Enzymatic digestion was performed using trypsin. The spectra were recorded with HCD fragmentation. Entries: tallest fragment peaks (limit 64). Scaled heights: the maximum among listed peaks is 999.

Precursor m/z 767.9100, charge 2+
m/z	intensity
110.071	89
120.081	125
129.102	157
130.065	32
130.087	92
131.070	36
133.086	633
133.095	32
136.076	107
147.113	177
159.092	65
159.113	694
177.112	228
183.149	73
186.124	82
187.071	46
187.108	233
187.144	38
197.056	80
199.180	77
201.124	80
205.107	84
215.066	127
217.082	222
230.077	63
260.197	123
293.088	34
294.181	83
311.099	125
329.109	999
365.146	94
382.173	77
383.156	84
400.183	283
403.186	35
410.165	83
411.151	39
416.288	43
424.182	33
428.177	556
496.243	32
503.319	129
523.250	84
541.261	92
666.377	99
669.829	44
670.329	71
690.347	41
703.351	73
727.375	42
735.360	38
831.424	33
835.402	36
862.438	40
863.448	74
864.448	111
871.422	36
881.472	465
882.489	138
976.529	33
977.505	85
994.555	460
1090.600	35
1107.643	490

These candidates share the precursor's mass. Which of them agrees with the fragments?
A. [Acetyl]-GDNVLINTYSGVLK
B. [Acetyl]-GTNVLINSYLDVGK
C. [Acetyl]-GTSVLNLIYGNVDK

Answer: A, [Acetyl]-GDNVLINTYSGVLK.

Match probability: 0.99
Annotated peaks: 147.113 y1, 260.197 y2, 416.288 y4, 503.319 y5, 666.377 y6, 881.472 y8, 994.555 y9, 1107.643 y10, 215.066 b2, 329.109 b3, 428.177 b4, 541.261 b5, 129.102 y1-H2O, 130.087 y1-NH3, 864.448 y8-NH3, 197.056 b2-H2O, 311.099 b3-H2O, 410.165 b4-H2O, 411.151 b4-NH3, 523.250 b5-H2O, 187.071 a2, 400.183 a4, 230.077 internal DN, 136.076 imm(Y)